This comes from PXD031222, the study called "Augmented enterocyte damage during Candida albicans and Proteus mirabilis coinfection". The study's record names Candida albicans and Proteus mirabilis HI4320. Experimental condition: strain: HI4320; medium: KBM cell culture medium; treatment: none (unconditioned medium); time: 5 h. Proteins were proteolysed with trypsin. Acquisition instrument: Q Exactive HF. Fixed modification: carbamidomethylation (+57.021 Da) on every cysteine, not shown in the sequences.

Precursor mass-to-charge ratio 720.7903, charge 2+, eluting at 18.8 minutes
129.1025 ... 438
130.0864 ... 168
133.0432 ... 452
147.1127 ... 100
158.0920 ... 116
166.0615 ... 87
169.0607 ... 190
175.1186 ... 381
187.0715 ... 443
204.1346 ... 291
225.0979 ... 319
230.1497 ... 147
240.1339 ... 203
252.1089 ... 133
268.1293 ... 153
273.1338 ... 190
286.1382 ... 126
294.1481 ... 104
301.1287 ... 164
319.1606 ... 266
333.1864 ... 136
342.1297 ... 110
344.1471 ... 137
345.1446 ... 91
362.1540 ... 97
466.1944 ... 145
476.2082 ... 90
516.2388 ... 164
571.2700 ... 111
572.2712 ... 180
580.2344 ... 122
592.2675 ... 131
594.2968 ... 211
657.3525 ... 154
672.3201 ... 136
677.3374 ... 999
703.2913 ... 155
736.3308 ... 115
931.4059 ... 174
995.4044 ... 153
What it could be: {"EGVCGSDGVNM[Oxidation]N[Deamidated]GK": 0.99}
Chemical formula: C54H89N17O25S2 | Theoretical neutral mass: 1439.5657 Da | Precursor error: +0.2 ppm | Matched intensity: 43% | Protein: Succinate dehydrogenase iron-sulfur subunit (sdhB, B4ESQ8) | Protein positions: 57-70 | Taxon: Proteus mirabilis | Precursor neutral mass: 1439.566 Da
Peak identities:
129.1025 ... 438 y1-H2O
130.0864 ... 168 y1-NH3
133.0432 ... 452 immonium C(cam)
147.1127 ... 100 y1
158.0920 ... 116 ?
166.0615 ... 87 ?
169.0607 ... 190 b2-H2O
175.1186 ... 381 ?
187.0715 ... 443 b2
204.1346 ... 291 y2
225.0979 ... 319 ?
230.1497 ... 147 ?
240.1339 ... 203 ?
252.1089 ... 133 ?
268.1293 ... 153 b3-H2O
273.1338 ... 190 ?
286.1382 ... 126 b3
294.1481 ... 104 ?
301.1287 ... 164 ?
319.1606 ... 266 y3
333.1864 ... 136 ?
342.1297 ... 110 ?
344.1471 ... 137 ?
345.1446 ... 91 ?
362.1540 ... 97 ?
466.1944 ... 145 y4
476.2082 ... 90 ?
516.2388 ... 164 y5-CH4SO
571.2700 ... 111 ?
572.2712 ... 180 ?
580.2344 ... 122 y5
592.2675 ... 131 ?
594.2968 ... 211 ?
657.3525 ... 154 ?
672.3201 ... 136 ?
677.3374 ... 999 ?
703.2913 ... 155 ?
736.3308 ... 115 y7
931.4059 ... 174 y10-CH4SO
995.4044 ... 153 y10